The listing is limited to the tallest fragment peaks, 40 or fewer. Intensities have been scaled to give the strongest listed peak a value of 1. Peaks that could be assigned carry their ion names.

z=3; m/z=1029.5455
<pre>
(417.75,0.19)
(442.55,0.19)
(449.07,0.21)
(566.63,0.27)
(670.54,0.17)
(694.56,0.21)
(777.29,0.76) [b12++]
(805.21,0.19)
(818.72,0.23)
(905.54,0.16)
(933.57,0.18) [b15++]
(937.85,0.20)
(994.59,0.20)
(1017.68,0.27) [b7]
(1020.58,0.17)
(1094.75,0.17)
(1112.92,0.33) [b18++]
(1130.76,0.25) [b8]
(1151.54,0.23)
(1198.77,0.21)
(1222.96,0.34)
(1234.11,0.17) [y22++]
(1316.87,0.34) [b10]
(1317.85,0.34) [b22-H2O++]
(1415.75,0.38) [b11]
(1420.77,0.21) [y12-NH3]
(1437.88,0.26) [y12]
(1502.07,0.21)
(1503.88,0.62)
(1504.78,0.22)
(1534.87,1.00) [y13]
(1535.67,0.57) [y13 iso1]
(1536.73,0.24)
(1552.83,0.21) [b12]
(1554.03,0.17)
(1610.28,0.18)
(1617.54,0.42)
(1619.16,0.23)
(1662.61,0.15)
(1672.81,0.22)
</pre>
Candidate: (tmt)-VYELLGLLGEVHPSEMINNAENLFR
Est. probability: 0.90
Next best: none close
PTMs: a TMT 6/10/11-plex tag on the N-terminus
Monoisotopic mass: 3085.6109 Da
Precursor error: +1.2 ppm
Explained intensity: 47%
Bonds covered: 9 of 24
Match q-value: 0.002
Species: Homo sapiens
Observed mass: 3085.615 Da
Residues the ladder does not order: V1-E3, L4-L7, G9-E10, S14-E15, M16-N18, N19-R25

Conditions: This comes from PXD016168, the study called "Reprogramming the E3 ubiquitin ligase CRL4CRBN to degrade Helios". The sample comes from Homo sapiens. Conditions of this sample: run type: fraction series; strain: Jurkat; material: cells; health: T-cell acute lymphoblastic leukemia cell line; time: 4 hours; tmt channels: vehicle (DMSO) x3, ALV1 1 µM, ALV2 1 µM; fraction: 15. The proteins underwent trypsin digestion. MS/MS on Orbitrap Fusion Lumos, fragmentation by CID. Fragment tolerance: 0.5 m/z.